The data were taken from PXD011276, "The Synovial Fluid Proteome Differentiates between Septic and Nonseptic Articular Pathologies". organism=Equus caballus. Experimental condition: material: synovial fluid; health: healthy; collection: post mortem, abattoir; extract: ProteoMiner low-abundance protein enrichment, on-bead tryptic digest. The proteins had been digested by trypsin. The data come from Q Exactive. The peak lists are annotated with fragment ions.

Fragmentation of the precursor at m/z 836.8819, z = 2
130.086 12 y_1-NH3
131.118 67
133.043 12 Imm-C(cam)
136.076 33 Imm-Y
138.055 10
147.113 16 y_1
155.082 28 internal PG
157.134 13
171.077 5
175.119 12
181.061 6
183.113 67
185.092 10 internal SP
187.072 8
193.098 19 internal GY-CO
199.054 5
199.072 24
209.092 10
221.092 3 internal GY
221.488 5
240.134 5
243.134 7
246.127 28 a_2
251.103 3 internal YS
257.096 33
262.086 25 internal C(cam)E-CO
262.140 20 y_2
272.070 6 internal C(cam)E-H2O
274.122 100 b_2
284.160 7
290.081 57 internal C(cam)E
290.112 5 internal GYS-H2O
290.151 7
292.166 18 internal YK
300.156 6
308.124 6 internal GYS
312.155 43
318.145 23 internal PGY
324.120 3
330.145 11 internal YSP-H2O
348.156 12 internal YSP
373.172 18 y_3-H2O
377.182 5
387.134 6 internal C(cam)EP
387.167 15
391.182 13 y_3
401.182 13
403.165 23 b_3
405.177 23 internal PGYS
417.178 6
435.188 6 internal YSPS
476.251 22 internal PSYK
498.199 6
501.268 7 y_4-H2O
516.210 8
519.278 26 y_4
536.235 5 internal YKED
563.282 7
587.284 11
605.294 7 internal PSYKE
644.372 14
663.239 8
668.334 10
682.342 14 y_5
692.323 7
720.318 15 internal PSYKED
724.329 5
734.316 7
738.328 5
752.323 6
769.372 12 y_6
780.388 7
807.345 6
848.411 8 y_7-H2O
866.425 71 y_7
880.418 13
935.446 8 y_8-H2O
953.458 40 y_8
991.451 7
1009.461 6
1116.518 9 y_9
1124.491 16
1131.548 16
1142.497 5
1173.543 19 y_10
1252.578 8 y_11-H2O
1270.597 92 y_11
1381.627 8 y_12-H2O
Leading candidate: IC(cam)EPGYSPSYKEDK
Confidence: very high
Formula: C73H109N17O26S
Precursor mass error: +2.5 ppm
Explained intensity: 62%
Cleavages seen: 12 of 13
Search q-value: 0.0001
Order not shown by the fragments: I1-C2